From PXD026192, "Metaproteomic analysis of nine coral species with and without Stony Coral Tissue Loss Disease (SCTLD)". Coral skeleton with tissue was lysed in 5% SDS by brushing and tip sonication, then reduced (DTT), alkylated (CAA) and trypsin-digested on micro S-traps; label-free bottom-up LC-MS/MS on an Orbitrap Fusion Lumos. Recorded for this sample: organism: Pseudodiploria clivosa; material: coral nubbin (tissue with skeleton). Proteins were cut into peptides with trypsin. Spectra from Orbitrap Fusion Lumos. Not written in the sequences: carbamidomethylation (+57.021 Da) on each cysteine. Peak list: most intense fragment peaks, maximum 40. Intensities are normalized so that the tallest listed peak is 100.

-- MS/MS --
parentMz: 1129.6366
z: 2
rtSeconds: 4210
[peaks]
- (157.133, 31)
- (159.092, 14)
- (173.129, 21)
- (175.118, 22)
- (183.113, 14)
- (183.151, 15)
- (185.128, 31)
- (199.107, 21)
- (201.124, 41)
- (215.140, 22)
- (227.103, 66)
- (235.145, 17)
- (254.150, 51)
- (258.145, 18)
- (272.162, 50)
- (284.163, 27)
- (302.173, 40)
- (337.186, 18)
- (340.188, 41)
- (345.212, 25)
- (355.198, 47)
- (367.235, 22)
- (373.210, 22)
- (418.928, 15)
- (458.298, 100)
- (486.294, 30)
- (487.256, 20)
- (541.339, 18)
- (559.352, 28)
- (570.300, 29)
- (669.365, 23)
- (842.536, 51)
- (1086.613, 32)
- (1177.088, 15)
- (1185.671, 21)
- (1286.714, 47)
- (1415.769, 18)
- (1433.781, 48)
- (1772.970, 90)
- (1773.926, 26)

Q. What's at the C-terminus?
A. Residue: lysine (K).

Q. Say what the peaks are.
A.
  458.298 y4
  559.352 y5
  842.536 y8
  1086.613 y10
  1185.671 y11
  1286.714 y12
  1433.781 y13
  1772.970 y16
  185.128 b2
  272.162 b3
  486.294 b5
  541.339 y5-H2O
  1415.769 y13-H2O
  254.150 b3-H2O
  367.235 b4-H2O
  157.133 a2
  173.129 int. IS-CO
  183.113 int. IS-H2O
  199.107 int. TP
  201.124 int. IS
  215.140 int. LT
  227.103 int. PE
  284.163 int. SLT-H2O
  302.173 int. SLT
  340.188 int. PEI
  487.256 int. PEIF

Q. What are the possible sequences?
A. AISLTPEIFTVEN(deam)GLLTPTLK 0.98

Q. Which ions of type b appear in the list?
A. b2, b3 and b5.

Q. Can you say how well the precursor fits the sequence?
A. The calculated m/z equals 1129.6301; accordingly, the error equals +5.7 ppm.